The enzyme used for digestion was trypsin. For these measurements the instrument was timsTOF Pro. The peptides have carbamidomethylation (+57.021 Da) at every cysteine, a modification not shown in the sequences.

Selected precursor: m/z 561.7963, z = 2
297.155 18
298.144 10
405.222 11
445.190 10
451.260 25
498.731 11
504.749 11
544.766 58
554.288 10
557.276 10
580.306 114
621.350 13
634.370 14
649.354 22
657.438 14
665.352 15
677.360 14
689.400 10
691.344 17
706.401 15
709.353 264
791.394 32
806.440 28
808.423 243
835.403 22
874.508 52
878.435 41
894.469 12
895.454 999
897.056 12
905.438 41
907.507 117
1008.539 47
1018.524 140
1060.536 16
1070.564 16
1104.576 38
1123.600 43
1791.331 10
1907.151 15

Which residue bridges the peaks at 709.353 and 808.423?
The separation is 99.070, consistent with valine (V) at residue mass 99.068.

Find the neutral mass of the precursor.
First m/z − 1.00728, then × 2: 1121.578 Da.

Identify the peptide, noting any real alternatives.
NLSVEQ[+0.9840]LYR, 99%

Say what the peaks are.
b(3)-H2O = 297.155, b(3)-NH3 = 298.144, y(4) = 580.306, y(5)-H2O = 691.344, y(5) = 709.353, y(6)-NH3 = 791.394, y(6) = 808.423, y(7)-NH3 = 878.435, y(7) = 895.454, y(8) = 1008.539

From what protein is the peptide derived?
NADH dehydrogenase (AM587_10008557, W2GI46), residues 203 to 211.